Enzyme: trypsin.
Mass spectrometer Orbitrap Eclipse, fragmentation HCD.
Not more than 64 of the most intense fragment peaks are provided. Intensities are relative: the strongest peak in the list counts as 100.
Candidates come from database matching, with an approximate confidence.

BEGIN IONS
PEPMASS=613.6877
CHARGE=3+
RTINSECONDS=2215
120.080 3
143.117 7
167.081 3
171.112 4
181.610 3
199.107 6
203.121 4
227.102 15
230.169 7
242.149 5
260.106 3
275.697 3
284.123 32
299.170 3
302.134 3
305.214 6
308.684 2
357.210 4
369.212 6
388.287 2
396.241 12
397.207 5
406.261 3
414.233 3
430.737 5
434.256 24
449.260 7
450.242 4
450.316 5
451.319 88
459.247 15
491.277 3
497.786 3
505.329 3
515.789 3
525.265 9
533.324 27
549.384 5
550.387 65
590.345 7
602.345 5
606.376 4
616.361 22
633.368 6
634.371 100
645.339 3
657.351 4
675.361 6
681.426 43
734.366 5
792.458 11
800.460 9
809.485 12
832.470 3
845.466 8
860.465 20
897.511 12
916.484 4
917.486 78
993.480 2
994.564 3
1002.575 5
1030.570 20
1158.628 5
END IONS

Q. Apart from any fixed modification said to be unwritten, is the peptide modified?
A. Yes - a TMTpro tag on the N-terminus and a TMTpro tag on K11.

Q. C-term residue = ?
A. Lysine, K.

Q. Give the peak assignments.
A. b(3) 634.371, y(1) 451.319, b(6) 917.486, y(2) 550.387, y(3) 681.426, int(PEG) 284.123, b(2) 533.324, b(1) 434.256, b(3)-H2O 616.361, b(7) 1030.570, b(5) 860.465, int(PE) 227.102, y(4) 809.485, y(4)-NH3 792.458, int(PEGLQ) 525.265, int(GL-CO) 143.117, int(TP) 199.107, intact tag 305.214, a(7) 1002.575, int(PEGL) 397.207, int(LQ) 242.149, b(8) 1158.628, a(3) 606.376, int(GL) 171.112, a(5) 832.470, y(2)++ 275.697, int(GLQ) 299.170, a(2) 505.329, int(QM) 260.106, a(1) 406.261

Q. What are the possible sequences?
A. (tmtpro)-EVTPEGLQMVK(tmtpro) - secure, 99%

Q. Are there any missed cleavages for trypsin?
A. Missed sites: 0.

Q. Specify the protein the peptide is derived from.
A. Bifunctional phosphoribosylaminoimidazole carboxylase/phosphoribosylaminoimidazole succinocarboxamide synthetase (PAICS, P22234), residues 236 to 246.

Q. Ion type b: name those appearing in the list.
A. b1, b2, b3, b5, b6, b7 and b8.

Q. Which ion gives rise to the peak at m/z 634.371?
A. The signal at m/z 634.371 corresponds to b(3), namely the first 3 residues (EVT), charge 1+.